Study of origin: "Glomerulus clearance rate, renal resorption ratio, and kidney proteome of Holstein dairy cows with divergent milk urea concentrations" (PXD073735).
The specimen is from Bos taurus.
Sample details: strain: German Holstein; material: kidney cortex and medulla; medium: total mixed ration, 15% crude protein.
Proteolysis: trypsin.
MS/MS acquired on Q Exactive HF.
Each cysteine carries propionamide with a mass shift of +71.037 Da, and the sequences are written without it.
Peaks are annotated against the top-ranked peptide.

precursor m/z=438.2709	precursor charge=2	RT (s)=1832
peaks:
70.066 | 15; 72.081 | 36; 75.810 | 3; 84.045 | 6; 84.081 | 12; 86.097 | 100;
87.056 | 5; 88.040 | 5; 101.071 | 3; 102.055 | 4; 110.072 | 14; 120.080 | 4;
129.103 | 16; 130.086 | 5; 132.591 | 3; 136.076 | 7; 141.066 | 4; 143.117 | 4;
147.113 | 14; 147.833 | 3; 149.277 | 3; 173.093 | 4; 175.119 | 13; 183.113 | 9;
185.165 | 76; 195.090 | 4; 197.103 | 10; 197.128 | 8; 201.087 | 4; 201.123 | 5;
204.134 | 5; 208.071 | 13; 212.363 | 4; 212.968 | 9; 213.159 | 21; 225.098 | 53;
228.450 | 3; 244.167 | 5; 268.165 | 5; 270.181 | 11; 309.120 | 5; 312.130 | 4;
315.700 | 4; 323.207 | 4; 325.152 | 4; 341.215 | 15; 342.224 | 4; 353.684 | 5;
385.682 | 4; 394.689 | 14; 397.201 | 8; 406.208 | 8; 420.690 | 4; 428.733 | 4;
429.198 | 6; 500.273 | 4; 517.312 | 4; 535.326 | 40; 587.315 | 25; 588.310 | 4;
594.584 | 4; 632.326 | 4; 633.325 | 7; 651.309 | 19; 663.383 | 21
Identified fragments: P immonium = 70.066 | V immonium = 72.081 | K-NH3 immonium = 84.081 | L/I immonium = 86.097 | y1-H2O+ = 129.103 | y1-NH3+ = 130.086 | y1+ = 147.113 | a2+ = 185.165 | b2+ = 213.159 | y2+ = 244.167 | y5++ = 268.165 | b3+ = 270.181 | b4-H2O+ = 323.207 | b4+ = 341.215 | b6-H2O+ = 517.312 | b6+ = 535.326 | y7+ = 663.383
Peptide matches:
1. LVGAPPPPK, probability 99%
Mods: none | Molecular formula: C42H70N10O10 | Intensity explained: 53% | Backbone bonds with an ion: 6 of 8